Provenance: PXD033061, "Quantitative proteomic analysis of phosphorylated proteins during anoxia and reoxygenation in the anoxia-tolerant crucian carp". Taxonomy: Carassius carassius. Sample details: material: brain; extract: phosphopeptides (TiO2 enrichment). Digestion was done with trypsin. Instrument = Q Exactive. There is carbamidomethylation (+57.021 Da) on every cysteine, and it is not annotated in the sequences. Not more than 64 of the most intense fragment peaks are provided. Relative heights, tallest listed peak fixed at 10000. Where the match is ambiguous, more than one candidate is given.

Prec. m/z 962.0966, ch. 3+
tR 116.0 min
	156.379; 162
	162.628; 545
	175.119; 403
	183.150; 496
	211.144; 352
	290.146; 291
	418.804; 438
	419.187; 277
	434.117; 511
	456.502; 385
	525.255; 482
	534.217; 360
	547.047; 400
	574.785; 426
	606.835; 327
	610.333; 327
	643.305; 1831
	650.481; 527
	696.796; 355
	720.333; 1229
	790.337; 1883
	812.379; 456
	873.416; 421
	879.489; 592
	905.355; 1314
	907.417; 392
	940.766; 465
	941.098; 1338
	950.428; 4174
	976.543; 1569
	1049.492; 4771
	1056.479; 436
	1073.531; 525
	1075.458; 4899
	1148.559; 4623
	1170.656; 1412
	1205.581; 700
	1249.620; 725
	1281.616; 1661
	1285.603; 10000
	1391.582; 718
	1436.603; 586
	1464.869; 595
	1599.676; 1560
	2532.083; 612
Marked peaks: y1 = 175.119 | int PL-CO = 183.150 | int PL = 211.144 | y2 = 290.146 | y3 = 419.187 | b9++ = 525.255 | y4 = 534.217 | b10++ = 574.785 | y11++ = 643.305 | b6 = 720.333 | y6 = 790.337 | y7 = 905.355 | parent-CH4SO+++ = 940.766 | parent-CH4SO+++ isotope = 941.098 | b8 = 950.428 | b9 = 1049.492 | y9 = 1075.458 | b10 = 1148.559 | b11 = 1205.581 | y11 = 1285.603 | b14 = 1599.676
Sequence: DGRDYITEVVGCSM(ox)PLIGDQQDEDR
Chance of being right: 0.98
Mods: oxidation on M14
Calculated mass: 2883.2651 Da
Explained intensity: 74%
Cleavages seen: 13 of 24
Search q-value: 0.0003
Observed mass: 2883.268 Da
Stretches of unproven order: D1-I6, T7-E8, C12-M14, P15-L16, I17-G18